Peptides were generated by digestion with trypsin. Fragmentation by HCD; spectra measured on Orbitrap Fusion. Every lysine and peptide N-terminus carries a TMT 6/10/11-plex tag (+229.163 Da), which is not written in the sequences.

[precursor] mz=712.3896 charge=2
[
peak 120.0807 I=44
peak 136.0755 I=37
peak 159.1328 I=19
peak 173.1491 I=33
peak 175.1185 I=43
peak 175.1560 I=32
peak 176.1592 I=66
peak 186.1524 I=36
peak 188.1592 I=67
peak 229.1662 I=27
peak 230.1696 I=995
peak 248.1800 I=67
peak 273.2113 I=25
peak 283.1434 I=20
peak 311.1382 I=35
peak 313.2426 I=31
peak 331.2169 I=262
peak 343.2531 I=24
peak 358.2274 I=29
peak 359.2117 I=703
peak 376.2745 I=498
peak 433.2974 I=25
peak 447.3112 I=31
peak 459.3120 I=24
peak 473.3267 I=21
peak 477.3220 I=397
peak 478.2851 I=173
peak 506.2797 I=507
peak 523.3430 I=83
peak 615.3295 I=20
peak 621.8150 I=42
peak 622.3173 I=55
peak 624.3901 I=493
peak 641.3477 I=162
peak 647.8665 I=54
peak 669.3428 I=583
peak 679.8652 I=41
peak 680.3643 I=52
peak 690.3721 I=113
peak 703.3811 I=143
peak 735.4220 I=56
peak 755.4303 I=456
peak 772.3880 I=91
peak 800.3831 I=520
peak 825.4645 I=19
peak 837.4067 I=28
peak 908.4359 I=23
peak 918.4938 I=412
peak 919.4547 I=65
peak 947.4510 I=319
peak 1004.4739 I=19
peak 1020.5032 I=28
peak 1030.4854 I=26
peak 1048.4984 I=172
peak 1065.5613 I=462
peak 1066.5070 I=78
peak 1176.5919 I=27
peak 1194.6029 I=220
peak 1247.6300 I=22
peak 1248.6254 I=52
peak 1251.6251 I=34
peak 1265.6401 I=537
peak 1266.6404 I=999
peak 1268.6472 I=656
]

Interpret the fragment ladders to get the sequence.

Precursor record: m/z 712.3896 | charge 2+ | neutral mass 1422.765 Da.

y-ion series, C-terminus onward, starting at 19.018 (water plus a proton):
y1 376.2745: +357.2567 = K(+229.16)
y2 477.3220: +101.0475 = T
y3 624.3901: +147.0681 = F
y4 755.4303: +131.0402 = M
y5 918.4938: +163.0635 = Y
y6 1065.5613: +147.0675 = F
The last y ion falls 358.21 short of MH+, which corresponds to E with the terminal +229.16

Reading the b ions from the N-terminus, with a proton (1.007) as the start:
b1 359.2117: +358.2044 = E with the terminal +229.16
b2 506.2797: +147.0680 = F
b3 669.3428: +163.0631 = Y
b4 800.3831: +131.0403 = M
b5 947.4510: +147.0679 = F
b6 1048.4984: +101.0474 = T
From the end of the b ladder to the whole peptide (MH+, less water): 357.26 = K(+229.16)

Matched peptide: EFYMFTK. Calculated mass: 1422.762 Da.

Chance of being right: 0.99
Fragment matches: 120.0807 -> immonium F, 136.0755 -> immonium Y, 230.1696 -> whole tag, 283.1434 -> internal-FY-CO, 311.1382 -> internal-FY, 331.2169 -> a1+, 359.2117 -> b1+, 376.2745 -> y1+, 459.3120 -> y2-H2O+, 477.3220 -> y2+, 478.2851 -> a2+, 506.2797 -> b2+, 624.3901 -> y3+, 641.3477 -> a3+, 669.3428 -> b3+, 703.3811 -> p-H2O++, 755.4303 -> y4+, 772.3880 -> a4+, 800.3831 -> b4+, 918.4938 -> y5+, 919.4547 -> a5+, 947.4510 -> b5+, 1020.5032 -> a6+, 1030.4854 -> b6-H2O+, 1048.4984 -> b6+, 1065.5613 -> y6+